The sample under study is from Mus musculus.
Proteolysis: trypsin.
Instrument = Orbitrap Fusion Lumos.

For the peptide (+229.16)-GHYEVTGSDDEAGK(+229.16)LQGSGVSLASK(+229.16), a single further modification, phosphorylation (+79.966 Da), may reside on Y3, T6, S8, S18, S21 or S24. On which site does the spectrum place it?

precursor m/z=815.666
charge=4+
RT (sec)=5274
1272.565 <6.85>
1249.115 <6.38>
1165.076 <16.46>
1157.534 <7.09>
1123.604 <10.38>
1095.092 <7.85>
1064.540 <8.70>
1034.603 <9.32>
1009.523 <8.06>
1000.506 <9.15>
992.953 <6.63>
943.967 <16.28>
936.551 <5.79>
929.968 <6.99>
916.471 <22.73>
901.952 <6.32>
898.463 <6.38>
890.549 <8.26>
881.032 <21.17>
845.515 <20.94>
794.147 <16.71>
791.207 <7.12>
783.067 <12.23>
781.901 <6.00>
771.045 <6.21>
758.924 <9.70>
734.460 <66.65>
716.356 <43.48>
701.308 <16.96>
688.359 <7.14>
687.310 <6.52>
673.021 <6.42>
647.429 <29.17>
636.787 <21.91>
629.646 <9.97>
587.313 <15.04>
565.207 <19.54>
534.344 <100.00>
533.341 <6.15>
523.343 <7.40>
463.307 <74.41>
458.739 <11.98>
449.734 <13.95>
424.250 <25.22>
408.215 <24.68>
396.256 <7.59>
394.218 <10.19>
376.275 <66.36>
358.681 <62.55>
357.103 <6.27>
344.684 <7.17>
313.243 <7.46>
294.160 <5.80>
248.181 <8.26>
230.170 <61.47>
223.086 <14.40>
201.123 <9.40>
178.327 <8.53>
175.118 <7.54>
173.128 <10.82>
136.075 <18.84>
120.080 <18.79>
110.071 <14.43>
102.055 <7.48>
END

The site is S8, that is, (+229.16)-GHYEVTGS(+79.97)DDEAGK(+229.16)LQGSGVSLASK(+229.16). A modification at S8 accounts for b6^2+ at 458.739 and b6 at 916.471, whereas one at T6 does not. b4^2+ at 358.681, b5^2+ at 408.215 and b4 at 716.356: consistent with S8, not with Y3. The assignment to S8 agrees with y13^2+ at 845.515, y14^2+ at 881.032 and y9 at 1034.603, while the assignment to S18 does not.

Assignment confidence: 0.98
Matched peaks:
* 376.28 = y1 +K(+229.16)
* 463.31 = y2 +S
* 534.34 = y3 +A
* 647.43 = y4 +L
* 734.46 = y5 +S
* 890.55 = y7 +GV
* 1034.60 = y9 +GS
* 845.52 = y13^2+
* 881.03 = y14^2+ +A
* 424.25 = b2 +(+229.16)-GH
* 587.31 = b3 +Y
* 294.16 = b3^2+
* 716.36 = b4 +E
* 358.68 = b4^2+
* 408.22 = b5^2+ +V
* 916.47 = b6 +T
* 458.74 = b6^2+
* 992.95 = b14^2+
* 936.55 = y15-18^2+
* 1095.09 = y18-98^2+
* 1123.60 = y19-98^2+
* 898.46 = b6-18
* 449.73 = b6-18^2+
* 1157.53 = b9-98
* 1272.57 = b10-98
* 636.79 = b10-98^2+
* 701.31 = b11-98^2+
* 943.97 = b14-98^2+
* 1000.51 = b15-98^2+
* 1064.54 = b16-98^2+
* 1165.08 = b19-98^2+
* 396.26 = a2
* 688.36 = a4
* 173.13 = int. VT-28
* 201.12 = int. VT
* 102.06 = immonium E
* 110.07 = immonium H
* 136.08 = immonium Y
* 230.17 = tag ion